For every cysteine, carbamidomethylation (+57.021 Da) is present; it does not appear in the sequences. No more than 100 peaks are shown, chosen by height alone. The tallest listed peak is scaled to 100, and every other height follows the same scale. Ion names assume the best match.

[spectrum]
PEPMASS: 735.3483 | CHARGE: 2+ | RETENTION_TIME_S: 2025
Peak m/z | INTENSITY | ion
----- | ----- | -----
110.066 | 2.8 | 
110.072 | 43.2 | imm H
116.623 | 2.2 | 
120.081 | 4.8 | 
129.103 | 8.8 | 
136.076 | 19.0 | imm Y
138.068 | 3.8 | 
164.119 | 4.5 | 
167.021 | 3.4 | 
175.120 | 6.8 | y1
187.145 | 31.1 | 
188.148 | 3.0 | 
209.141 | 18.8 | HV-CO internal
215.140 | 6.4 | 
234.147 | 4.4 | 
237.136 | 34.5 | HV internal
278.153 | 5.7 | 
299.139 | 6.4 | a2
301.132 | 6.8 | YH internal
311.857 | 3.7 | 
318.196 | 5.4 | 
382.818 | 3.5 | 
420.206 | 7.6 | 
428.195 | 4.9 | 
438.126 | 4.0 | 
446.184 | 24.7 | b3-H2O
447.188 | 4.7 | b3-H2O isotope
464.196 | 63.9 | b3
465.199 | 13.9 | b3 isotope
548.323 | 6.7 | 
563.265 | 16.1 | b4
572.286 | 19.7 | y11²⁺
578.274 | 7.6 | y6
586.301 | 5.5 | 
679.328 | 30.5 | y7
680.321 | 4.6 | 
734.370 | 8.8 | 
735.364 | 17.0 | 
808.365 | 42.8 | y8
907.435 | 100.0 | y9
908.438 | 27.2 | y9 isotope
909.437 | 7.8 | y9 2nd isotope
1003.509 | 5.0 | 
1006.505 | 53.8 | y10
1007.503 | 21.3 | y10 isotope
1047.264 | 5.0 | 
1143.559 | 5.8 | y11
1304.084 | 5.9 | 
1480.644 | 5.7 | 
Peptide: YYHVVETGSMGAR - high, 99%
Mods: none; Monoisotopic mass: 1468.6769 Da; Mass error: +3.5 ppm; Share of listed intensity explained: 77%; Protein match: Transmembrane 9 superfamily member 2 (TM9SF2, Q99805); Position in protein: 217-229; Observed mass: 1468.682 Da

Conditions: Organism(s): Homo sapiens. Fragmented using HCD.